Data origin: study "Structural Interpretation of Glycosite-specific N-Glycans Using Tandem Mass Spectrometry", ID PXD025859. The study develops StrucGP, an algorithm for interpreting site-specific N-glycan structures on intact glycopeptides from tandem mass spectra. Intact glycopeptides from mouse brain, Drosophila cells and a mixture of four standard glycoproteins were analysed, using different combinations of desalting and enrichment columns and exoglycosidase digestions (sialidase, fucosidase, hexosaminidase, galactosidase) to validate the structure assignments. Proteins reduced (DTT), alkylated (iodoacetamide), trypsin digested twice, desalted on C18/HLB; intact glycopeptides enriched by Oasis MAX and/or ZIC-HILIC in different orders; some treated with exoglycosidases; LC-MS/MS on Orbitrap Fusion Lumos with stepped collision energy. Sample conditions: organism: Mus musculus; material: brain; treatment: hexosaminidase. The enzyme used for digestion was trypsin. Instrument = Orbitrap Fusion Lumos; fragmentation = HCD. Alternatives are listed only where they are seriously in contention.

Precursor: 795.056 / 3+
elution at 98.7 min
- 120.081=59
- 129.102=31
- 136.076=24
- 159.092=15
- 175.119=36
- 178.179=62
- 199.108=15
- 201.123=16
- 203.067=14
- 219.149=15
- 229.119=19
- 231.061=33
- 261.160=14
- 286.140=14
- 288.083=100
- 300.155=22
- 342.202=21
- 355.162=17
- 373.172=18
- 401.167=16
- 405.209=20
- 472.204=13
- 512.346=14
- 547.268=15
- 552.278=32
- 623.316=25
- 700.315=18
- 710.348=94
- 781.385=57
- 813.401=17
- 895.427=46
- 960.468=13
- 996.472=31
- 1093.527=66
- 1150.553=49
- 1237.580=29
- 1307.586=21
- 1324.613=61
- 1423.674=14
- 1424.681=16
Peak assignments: 175.119 = y1+ +R | 405.209 = y3+ +TE | 552.278 = y4+ +F | 623.316 = y5+ +A | 710.348 = y6+ +S | 781.385 = y7+ +A | 895.427 = y8+ +N | 996.472 = y9+ +T | 1093.527 = y10+ +P | 547.268 = y10++ | 1150.553 = y11+ +G | 1237.580 = y12+ +S | 1324.613 = y13+ +S | 1423.674 = y14+ +V | 231.061 = b2+ +DD | 288.083 = b3+ +G | 401.167 = b4+ +L | 472.204 = b5+ +A | 700.315 = b7+ +DL | 813.401 = b8+ +L | 960.468 = b9+ +F | 1307.586 = y13-NH3+ | 203.067 = a2+ | 373.172 = a4+ | 199.108 = internal PT | 201.123 = internal DL-CO | 229.119 = internal DL | 261.160 = internal LF | 286.140 = internal DGL | 300.155 = internal LAD | 342.202 = internal DLL | 120.081 = imm F | 1424.681 = y14+ M+1
Sequences that fit:
#1 DDGLADLLFVSSGPTNASAFTER - secure, 99%
Modified residues: none
Theoretical neutral mass: 2382.1339 Da
Intensity explained: 85%
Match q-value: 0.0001
Source protein: Microtubule-associated protein 4 (Map4, P27546)
Position in protein: 146-168
Neutral mass: 2382.146 Da